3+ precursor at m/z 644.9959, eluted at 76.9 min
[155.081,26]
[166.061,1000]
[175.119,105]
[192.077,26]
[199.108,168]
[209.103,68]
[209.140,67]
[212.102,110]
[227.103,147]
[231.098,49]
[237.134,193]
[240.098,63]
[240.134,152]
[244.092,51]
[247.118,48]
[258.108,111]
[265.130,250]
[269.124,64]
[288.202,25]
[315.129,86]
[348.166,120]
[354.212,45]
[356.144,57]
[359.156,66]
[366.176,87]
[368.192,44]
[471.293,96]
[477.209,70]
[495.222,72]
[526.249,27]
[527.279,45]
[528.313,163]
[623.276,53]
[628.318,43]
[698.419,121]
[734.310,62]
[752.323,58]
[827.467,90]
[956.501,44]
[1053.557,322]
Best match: (+27.99)-HVTEQEKPEEGLGPNIK
P(correct): 90%
Other possibilities: n/a
Modifications: formylation on the N-terminus
Elemental formula: C83H133N23O30
Calculated mass: 1931.9589 Da
Error: +3.6 ppm
Matched intensity: 84%
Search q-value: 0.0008
Residues the ladder does not order: G11-L12, P14-K17
Annotated peaks:
| m/z | ion |
|---|---|
| 155.081 | internal-GP |
| 166.061 | b(1) |
| 199.108 | internal-PE-28 |
| 212.102 | internal-PN |
| 227.103 | internal-PE |
| 231.098 | internal-TE |
| 237.134 | a(2) |
| 240.098 | internal-EQ-18 |
| 247.118 | b(2)-18 |
| 258.108 | internal-EQ |
| 265.130 | b(2) |
| 269.124 | internal-GPN |
| 348.166 | b(3)-18 |
| 356.144 | internal-PEE |
| 359.156 | internal-TEQ |
| 366.176 | b(3) |
| 471.293 | y(4) |
| 477.209 | b(4)-18 |
| 495.222 | b(4) |
| 526.249 | internal-PEEGL |
| 527.279 | y(10)^2 |
| 528.313 | y(5) |
| 623.276 | b(5) |
| 698.419 | y(7) |
| 734.310 | b(6)-18 |
| 752.323 | b(6) |
| 827.467 | y(8) |
| 956.501 | y(9) |
| 1053.557 | y(10) |

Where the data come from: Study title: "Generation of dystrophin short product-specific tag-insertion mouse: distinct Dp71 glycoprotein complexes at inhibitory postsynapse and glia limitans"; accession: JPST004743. The sample material stems from Mus musculus. Digestion enzyme: trypsin. MS instrument: Q Exactive | fragmentation: HCD.